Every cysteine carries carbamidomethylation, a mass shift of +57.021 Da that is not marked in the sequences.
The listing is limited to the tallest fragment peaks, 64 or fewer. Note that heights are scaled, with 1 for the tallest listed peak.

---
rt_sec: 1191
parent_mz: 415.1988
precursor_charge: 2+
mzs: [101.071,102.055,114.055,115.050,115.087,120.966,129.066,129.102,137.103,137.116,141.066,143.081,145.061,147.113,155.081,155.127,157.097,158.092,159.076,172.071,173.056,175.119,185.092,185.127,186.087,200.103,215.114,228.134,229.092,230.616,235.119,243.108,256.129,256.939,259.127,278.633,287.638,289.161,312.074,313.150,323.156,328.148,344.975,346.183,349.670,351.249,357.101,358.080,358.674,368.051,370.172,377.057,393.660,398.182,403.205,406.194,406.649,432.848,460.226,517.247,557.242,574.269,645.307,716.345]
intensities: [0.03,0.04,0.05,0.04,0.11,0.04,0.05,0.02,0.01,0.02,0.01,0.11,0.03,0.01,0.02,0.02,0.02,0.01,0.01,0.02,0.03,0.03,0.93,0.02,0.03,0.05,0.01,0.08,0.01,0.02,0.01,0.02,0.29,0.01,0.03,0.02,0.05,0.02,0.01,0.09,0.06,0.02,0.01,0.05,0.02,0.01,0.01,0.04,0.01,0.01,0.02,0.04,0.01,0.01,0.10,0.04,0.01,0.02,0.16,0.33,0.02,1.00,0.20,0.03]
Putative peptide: (ac)-AAAGGGGGGGR (confidence 0.99)
PTMs: acetylation on the N-terminus; Precursor error: -0.9 ppm; Backbone bonds with an ion: 9 of 10; Taxon: Homo sapiens; Order not shown by the fragments: none
Identified fragments:
- internal AG-CO, 101.071
- b1, 114.055
- internal GG, 115.050
- internal AA-CO, 115.087
- internal AG, 129.066
- internal AA, 143.081
- a2, 157.097
- y1-NH3, 158.092
- internal GGG, 172.071
- y1, 175.119
- b2, 185.092
- internal AGG, 186.087
- internal AAG, 200.103
- y2-NH3, 215.114
- a3, 228.134
- internal GGGG, 229.092
- y6²⁺, 230.616
- internal AGGG, 243.108
- b3, 256.129
- y7²⁺, 259.127
- y8²⁺, 287.638
- y3, 289.161
- b4, 313.150
- y9²⁺, 323.156
- y4, 346.183
- y10²⁺, 358.674
- b5, 370.172
- y5, 403.205
- precursor-H2O²⁺, 406.194
- y6, 460.226
- y7, 517.247
- y8-NH3, 557.242
- y8, 574.269
- y9, 645.307
- y10, 716.345

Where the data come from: Organism of origin: Homo sapiens. The sample: material: cells; strain: 143B.TK- and its rho0 derivative (mixed); method: SILAC labelling, Q Exactive; silac mix: rho0 cells versus parental 143B.TK- cells. The data were collected using HCD fragmentation.